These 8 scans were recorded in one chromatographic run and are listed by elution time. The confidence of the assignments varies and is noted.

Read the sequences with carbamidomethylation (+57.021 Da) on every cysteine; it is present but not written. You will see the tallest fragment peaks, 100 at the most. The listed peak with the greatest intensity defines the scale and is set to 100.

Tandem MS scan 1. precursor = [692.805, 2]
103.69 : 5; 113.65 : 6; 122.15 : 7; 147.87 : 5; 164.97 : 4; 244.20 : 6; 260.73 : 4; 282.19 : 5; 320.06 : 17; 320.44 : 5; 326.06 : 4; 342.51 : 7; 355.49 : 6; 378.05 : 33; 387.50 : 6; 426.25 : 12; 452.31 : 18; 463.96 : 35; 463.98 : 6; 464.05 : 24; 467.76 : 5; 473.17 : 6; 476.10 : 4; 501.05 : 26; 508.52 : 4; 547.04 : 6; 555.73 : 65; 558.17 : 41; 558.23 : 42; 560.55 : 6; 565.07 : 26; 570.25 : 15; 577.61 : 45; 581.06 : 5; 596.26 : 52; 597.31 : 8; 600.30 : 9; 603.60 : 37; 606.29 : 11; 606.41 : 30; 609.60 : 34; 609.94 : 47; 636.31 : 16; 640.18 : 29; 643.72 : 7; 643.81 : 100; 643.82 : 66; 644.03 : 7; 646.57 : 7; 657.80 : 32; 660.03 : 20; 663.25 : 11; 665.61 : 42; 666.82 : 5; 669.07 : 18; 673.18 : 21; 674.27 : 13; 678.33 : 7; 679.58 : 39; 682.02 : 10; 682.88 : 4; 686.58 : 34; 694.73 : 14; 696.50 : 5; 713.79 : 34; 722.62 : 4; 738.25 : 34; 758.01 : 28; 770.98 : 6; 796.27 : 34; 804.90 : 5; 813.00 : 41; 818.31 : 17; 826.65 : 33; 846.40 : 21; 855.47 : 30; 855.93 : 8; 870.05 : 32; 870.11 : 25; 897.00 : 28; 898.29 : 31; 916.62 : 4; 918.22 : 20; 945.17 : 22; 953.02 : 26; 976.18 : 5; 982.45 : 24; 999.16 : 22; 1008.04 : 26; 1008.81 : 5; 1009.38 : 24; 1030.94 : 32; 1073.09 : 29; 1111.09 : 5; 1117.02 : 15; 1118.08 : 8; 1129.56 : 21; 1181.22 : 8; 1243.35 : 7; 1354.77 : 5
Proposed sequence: no peptide assigned

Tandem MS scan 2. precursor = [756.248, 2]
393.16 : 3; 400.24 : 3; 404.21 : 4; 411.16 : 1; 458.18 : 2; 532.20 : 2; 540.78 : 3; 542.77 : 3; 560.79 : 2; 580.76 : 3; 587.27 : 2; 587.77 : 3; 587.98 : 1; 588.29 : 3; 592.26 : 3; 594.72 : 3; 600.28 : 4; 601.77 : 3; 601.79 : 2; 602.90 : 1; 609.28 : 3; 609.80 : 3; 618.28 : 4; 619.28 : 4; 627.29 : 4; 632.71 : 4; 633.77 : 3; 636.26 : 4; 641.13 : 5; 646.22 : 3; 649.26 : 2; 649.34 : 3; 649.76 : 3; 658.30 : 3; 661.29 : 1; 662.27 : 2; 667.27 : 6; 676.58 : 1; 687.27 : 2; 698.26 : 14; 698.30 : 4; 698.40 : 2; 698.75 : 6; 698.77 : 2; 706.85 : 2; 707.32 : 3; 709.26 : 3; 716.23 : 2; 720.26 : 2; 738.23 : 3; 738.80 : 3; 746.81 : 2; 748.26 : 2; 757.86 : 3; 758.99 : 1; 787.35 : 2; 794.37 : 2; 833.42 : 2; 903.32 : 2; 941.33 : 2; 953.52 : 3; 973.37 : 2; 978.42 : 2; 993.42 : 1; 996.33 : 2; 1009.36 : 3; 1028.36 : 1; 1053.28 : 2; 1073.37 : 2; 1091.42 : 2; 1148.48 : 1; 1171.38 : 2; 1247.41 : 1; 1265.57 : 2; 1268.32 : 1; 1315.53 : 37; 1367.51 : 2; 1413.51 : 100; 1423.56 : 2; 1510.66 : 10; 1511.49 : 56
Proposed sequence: not identified

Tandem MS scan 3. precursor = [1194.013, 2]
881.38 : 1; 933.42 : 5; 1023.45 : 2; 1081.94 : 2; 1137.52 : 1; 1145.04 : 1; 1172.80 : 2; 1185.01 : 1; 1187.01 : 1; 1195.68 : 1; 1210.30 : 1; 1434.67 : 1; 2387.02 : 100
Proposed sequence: no peptide assigned

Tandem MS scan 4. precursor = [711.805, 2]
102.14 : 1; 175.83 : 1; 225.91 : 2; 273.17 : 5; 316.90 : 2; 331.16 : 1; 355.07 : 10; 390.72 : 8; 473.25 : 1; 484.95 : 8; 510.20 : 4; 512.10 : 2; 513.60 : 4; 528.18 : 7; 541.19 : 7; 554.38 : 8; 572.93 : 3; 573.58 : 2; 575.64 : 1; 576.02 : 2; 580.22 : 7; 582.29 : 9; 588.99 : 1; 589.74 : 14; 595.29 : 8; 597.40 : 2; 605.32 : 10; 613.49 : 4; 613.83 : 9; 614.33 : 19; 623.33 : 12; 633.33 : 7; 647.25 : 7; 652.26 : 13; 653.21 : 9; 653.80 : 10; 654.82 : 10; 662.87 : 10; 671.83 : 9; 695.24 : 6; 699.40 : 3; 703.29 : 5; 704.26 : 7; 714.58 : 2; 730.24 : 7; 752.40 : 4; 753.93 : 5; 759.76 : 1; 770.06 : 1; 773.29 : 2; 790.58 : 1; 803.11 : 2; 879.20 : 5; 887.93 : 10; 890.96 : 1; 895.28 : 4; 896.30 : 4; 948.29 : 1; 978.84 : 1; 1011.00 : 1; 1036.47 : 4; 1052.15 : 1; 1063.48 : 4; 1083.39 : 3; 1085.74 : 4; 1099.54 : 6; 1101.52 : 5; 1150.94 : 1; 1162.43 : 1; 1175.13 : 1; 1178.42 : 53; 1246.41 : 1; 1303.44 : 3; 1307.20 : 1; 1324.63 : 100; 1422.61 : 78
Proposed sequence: unknown

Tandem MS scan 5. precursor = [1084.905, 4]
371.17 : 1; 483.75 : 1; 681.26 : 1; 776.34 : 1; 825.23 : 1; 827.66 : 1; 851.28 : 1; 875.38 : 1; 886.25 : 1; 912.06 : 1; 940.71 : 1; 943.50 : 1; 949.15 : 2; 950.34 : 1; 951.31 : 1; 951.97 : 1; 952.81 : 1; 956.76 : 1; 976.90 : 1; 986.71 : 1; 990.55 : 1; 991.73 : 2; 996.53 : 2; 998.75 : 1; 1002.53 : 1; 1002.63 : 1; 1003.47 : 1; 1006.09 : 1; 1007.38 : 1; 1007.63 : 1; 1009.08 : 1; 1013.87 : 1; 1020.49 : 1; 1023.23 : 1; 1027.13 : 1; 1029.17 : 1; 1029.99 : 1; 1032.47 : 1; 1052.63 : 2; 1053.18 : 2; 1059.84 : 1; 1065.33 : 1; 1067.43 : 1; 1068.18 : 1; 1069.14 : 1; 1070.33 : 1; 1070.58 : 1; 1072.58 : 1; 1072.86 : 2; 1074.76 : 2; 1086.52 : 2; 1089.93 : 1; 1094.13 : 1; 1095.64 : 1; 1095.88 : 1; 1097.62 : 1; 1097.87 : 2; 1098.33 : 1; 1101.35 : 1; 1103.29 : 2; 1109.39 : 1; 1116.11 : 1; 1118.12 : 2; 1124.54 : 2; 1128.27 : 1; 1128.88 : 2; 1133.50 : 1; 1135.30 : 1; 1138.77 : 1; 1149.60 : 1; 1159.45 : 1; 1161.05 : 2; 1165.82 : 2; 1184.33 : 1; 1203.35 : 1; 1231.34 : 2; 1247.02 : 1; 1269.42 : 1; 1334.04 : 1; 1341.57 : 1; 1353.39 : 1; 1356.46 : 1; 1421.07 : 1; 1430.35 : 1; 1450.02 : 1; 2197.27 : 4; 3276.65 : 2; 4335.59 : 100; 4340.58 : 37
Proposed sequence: unidentified

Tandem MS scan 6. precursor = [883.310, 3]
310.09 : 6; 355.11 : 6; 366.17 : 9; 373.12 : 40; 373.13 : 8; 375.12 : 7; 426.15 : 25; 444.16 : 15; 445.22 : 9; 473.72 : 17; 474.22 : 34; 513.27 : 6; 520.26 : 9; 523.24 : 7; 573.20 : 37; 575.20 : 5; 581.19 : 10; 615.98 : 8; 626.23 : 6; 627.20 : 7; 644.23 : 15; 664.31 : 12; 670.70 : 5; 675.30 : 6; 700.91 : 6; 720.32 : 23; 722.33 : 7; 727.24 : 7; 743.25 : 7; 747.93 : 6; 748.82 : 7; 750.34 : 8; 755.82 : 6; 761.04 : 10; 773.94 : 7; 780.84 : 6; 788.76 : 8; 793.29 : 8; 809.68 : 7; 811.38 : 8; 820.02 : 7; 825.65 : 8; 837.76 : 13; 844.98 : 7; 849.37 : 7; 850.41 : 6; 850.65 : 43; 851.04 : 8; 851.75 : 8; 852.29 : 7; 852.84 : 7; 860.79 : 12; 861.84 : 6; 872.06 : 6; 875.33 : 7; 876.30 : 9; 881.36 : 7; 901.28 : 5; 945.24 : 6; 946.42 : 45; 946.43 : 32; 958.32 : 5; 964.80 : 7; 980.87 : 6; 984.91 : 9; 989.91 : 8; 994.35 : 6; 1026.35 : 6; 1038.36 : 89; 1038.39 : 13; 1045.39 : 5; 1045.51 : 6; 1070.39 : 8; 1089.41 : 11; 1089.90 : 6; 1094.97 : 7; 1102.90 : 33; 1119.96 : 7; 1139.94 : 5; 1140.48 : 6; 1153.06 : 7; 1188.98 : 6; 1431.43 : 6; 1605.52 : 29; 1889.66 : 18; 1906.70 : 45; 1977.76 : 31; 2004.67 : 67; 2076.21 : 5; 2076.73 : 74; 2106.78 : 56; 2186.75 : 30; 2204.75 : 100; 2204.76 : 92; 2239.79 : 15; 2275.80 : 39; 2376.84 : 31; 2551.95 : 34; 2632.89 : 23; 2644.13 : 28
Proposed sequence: VAVDMM(ox)CS(ph)S(ph)CQEAGATIGCCHK
Confidence in the match: doubtful
Other possibilities: VAVDM(ox)MCS(ph)S(ph)CQEAGATIGCCHK (doubtful)
The peaks do not settle the modification site.
Peak labels for the first candidate: y8 = 946.42; y8^2 = 473.72; b19 = 2204.75; y5-17 = 644.23; b17-98 = 1889.66; b19-98 = 2106.78; b19-18 = 2186.75; parent-98^3 = 850.65

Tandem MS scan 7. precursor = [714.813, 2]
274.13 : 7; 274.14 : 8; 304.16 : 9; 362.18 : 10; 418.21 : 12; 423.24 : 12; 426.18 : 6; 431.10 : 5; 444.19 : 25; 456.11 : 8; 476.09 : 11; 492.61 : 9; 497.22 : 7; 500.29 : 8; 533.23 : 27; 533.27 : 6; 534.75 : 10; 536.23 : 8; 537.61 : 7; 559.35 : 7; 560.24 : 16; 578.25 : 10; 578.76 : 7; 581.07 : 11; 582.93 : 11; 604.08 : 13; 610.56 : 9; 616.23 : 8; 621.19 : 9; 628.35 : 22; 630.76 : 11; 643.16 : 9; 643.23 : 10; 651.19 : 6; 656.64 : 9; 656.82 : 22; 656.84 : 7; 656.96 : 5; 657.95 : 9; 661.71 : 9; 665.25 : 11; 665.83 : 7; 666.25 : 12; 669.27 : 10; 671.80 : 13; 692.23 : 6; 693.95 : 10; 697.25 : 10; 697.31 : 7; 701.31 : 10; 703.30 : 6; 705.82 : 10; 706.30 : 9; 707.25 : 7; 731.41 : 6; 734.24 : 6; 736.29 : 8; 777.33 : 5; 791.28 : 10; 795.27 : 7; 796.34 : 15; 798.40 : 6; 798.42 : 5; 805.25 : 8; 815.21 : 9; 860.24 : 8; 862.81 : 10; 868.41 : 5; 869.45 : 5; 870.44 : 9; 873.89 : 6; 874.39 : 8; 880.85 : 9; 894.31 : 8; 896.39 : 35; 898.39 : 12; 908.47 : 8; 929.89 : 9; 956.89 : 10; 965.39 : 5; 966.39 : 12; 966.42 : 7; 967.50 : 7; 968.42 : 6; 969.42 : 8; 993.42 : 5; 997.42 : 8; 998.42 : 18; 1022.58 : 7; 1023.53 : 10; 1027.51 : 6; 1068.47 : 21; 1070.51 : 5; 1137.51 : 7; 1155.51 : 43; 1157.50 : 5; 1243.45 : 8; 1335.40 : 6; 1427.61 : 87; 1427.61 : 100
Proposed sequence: unassigned

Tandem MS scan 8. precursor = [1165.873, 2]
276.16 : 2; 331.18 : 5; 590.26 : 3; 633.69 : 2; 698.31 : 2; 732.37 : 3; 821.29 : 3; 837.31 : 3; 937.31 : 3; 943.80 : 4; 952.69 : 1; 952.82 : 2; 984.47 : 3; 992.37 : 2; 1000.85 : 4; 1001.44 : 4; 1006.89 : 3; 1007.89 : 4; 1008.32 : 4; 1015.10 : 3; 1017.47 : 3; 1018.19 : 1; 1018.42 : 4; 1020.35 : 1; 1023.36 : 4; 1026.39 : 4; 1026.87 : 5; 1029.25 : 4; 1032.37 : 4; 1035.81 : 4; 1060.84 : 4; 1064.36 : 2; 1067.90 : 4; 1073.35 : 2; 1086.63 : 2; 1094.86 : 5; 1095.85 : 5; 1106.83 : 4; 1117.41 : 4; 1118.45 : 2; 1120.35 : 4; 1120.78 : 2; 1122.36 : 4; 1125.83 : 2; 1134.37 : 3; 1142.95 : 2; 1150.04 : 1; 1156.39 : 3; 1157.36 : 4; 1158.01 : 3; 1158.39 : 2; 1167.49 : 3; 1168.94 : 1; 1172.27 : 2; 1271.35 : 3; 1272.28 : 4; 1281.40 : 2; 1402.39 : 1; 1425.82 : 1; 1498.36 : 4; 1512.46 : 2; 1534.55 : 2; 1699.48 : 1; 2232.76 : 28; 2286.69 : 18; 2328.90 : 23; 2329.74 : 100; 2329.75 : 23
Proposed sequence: none found

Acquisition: Sampled organism(s): Homo sapiens. Sample conditions: strain: HEK293T; material: cell lysate; extract: TiO2 phosphopeptide enrichment. Enzyme: trypsin.